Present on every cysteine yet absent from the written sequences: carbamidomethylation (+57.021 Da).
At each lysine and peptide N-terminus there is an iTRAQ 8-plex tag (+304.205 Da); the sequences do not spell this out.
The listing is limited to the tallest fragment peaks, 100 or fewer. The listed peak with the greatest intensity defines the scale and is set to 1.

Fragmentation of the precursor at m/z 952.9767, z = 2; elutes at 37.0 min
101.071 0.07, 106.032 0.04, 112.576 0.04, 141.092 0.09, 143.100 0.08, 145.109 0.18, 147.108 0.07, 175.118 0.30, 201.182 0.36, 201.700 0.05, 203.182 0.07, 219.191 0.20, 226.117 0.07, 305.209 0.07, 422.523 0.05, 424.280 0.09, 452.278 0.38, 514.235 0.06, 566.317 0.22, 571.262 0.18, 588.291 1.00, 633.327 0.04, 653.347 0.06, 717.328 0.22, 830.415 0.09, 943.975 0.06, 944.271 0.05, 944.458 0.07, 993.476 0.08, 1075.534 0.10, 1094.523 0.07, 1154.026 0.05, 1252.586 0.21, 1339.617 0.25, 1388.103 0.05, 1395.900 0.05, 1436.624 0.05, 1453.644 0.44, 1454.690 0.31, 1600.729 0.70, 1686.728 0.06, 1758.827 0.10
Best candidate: FNSGTTYIEGPQMR
Estimated confidence: 0.99
Chemical formula: C76[13C]7H129N22[15N]O26S
Calculated mass: 1903.9405 Da
Mass error: -0.9 ppm
Explained intensity: 66%
Bond coverage: 9 of 13
Neutral mass: 1903.939 Da
Peaks accounted for: imm(Q) = 101.071, y1 = 175.118, internal PQ = 226.117, whole tag = 305.209, a1 = 424.280, b1 = 452.278, y4-NH3 = 514.235, b2 = 566.317, y5-NH3 = 571.262, y5 = 588.291, b3 = 653.347, y6 = 717.328, y7 = 830.415, precursor-H2O^2+ = 943.975, precursor-NH3^2+ = 944.458, y8 = 993.476, b7 = 1075.534, y9 = 1094.523, y11 = 1252.586, y12 = 1339.617, y13-NH3 = 1436.624, y13 = 1453.644, b11-NH3 = 1454.690

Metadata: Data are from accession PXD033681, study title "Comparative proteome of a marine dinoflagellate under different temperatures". Sample source (organism): Prorocentrum donghaiense. Experimental condition: material: cells; medium: K medium in filtered seawater (30 psu); itraq mix: 19, 22, 25 and 28 °C, two biological replicates each. Digestion: trypsin. Mass spectrometer Q Exactive, fragmentation HCD.